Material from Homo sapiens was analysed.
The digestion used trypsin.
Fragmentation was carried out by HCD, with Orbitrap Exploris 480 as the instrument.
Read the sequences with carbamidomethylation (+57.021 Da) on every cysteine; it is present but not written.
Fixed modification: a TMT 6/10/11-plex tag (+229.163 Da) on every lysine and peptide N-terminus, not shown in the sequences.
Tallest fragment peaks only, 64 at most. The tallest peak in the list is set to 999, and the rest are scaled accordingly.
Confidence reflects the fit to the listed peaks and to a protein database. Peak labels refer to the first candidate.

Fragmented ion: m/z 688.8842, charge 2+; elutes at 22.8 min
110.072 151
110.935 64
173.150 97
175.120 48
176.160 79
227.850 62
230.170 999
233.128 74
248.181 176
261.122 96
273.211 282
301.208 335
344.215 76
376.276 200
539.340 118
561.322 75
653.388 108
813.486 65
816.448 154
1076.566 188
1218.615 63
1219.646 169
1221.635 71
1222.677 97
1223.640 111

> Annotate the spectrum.
m/z 376.276: y1
m/z 539.340: y2
m/z 653.388: y3
m/z 816.448: y4
m/z 1076.566: y6
m/z 301.208: b1
m/z 561.322: b3
m/z 273.211: a1
m/z 230.170: whole tag

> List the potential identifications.
APYYNYK
Est. probability: 98%

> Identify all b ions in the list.
b1 and b3.

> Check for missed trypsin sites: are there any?
Missed cleavages: none.

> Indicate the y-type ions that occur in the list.
y1, y2, y3, y4 and y6.